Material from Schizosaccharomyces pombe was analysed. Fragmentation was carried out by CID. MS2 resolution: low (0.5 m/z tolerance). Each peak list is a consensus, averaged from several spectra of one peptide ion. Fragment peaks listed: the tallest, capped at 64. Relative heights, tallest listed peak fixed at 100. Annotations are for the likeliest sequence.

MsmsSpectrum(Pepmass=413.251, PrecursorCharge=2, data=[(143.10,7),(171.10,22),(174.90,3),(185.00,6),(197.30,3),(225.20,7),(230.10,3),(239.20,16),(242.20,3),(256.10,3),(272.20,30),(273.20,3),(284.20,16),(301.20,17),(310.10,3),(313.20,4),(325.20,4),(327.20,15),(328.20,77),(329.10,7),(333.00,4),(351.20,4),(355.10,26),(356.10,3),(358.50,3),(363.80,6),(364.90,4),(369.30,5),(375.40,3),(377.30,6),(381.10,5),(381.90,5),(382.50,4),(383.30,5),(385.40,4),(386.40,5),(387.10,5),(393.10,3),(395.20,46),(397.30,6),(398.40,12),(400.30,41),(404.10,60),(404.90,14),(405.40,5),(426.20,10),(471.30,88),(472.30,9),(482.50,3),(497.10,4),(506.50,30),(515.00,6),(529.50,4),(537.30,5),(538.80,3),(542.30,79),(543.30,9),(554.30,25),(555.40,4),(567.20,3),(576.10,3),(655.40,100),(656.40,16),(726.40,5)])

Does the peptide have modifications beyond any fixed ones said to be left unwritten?
No reportable modification.

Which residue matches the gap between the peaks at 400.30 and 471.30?
Subtraction gives 71.00, which matches the residue mass of alanine (A) (71.04).

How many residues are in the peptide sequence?
The peptide is 8 residues long.

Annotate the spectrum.
272.20 -> y2 +PR, 400.30 -> y3 +Q, 471.30 -> y4 +A, 542.30 -> y5 +A, 655.40 -> y6 +L, 328.20 -> y6^2, 726.40 -> y7 +A, 171.10 -> b2 +VA, 284.20 -> b3 +L, 355.10 -> b4 +A, 426.20 -> b5 +A, 554.30 -> b6 +Q, 537.30 -> b6-NH3, 143.10 -> a2, 327.20 -> a4, 404.10 -> p-H2O^2, 356.10 -> b4 M+1, 472.30 -> y4 M+1, 543.30 -> y5 M+1, 555.40 -> b6 M+1, 656.40 -> y6 M+1

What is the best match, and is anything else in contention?
VALAAQPR - confident

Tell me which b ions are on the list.
b2, b3, b4, b5 and b6.